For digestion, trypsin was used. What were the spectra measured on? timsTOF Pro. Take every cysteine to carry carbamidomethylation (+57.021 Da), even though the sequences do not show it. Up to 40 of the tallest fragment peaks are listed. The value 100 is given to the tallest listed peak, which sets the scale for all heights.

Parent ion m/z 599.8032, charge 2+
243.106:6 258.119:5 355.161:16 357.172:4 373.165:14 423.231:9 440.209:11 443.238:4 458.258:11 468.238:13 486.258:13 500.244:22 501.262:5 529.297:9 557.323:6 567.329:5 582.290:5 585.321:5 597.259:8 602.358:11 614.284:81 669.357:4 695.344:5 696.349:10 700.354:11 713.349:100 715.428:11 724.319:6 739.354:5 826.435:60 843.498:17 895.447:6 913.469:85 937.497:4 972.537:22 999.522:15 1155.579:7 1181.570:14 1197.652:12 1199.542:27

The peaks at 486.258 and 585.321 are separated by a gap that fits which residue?
It works out to 99.063, which fits valine (V) (residue mass 99.068).

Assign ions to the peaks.
243.106 [y2 +SH], 500.244 [y5 +GTV], 614.284 [y6 +N], 713.349 [y7 +V], 826.435 [y8 +L], 913.469 [y9 +S], 373.165 [b4], 486.258 [b5 +L], 585.321 [b6 +V], 597.259 [y6-17], 695.344 [y7-18], 895.447 [y9-18], 355.161 [b4-18], 468.238 [b5-18], 739.354 [b8-17], 458.258 [a5], 557.323 [a6]

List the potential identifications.
#1 GDLSLVNGTVSH	almost certain, 99%